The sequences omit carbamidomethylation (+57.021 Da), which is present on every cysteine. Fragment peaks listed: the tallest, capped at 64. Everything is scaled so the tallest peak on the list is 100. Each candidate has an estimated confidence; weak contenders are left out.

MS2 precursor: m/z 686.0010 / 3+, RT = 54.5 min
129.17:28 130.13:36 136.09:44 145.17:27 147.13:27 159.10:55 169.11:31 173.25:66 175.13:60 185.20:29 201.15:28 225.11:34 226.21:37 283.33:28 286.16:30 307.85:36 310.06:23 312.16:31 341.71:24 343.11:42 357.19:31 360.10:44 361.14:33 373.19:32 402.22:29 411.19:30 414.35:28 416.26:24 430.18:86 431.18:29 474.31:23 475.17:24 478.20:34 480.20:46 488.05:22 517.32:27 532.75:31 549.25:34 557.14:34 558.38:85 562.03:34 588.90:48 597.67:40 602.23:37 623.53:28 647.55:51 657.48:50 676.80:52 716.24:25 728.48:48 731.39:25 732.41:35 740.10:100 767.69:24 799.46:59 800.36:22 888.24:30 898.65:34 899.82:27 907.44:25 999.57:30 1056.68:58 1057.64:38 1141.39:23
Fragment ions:
  175.13 y1
  225.11 b2-H2O
  416.26 y3
  558.38 y5
  597.67 y12++
  657.48 y6
  728.48 y7
  731.39 y15-NH3++ or y15-H2O++
  732.41 b7
  740.10 y15++
  799.46 y8
  800.36 y8 13C
  898.65 y9
  907.44 y18++
  999.57 y10
  1056.68 y11
  1057.64 y11 13C
Best candidate: QNMGM(ox)PGMHGTVAAVAALQR
Confidence: low, 60%
Next best: QNM(ox)GMPGMHGTVAAVAALQR, very low, 20%; QNMGMPGM(ox)HGTVAAVAALQR, very low, 20%
The site of the modification is ambiguous.
Protein: Acetolactate synthase (ilvB, I7FZV4)
Protein positions: 284-303
Protein's organism: Mycolicibacterium smegmatis
Precursor neutral mass: 2054.981 Da

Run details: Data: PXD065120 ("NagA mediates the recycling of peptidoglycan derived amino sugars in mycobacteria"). Material from Mycolicibacterium smegmatis was analysed. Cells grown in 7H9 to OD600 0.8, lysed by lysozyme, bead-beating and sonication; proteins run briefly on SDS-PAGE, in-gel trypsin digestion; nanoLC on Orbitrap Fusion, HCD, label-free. Experimental condition: material: whole cells; medium: Middlebrook 7H9; time: mid-exponential phase (OD600 0.8); genotype: wild type. Digested with trypsin. Recorded on Orbitrap Fusion. Expect fragment mass errors of up to 0.5 m/z.